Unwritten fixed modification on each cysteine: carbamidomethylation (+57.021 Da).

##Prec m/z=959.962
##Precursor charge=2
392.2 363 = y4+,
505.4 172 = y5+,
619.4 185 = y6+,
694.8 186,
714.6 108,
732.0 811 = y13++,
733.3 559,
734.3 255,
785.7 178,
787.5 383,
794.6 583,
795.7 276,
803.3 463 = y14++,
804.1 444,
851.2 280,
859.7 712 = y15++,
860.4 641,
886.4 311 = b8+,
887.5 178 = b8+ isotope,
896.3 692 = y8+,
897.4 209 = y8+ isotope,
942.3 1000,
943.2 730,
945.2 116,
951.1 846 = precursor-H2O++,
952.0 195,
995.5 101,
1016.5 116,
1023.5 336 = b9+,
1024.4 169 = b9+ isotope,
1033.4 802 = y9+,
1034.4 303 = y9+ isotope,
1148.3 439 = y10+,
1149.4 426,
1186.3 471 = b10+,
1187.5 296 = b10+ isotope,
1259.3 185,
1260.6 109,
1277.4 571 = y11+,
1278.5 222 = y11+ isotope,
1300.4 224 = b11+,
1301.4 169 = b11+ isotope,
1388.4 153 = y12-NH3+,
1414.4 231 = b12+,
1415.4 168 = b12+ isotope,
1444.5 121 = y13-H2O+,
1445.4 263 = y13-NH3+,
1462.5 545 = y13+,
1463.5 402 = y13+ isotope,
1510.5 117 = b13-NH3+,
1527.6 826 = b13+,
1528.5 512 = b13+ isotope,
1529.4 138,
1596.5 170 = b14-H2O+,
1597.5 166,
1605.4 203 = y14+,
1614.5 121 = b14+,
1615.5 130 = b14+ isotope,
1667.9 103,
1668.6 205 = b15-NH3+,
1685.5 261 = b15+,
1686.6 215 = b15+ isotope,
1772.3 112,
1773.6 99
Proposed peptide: SLLE[Methyl]GQEDHYNNLSASK
Confidence in the match: highly likely
Could also be: none in contention
Modified residues: methylation on E4
Monoisotopic mass: 1917.9068 Da
Matched intensity: 64%
Bonds covered: 13 of 16
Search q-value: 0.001
Protein match: Keratin, type I cytoskeletal 19 (KRT19, P08727)
Stretches of unproven order: S1-L2, G5-Q6, S16-K17

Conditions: Organism of origin: Homo sapiens. Conditions of this sample: strain: MCF-7; material: cells; extract: immunoprecipitate, in-gel trypsin digest. Digestion protease: trypsin. Fragment m/z values are accurate only to about 0.5.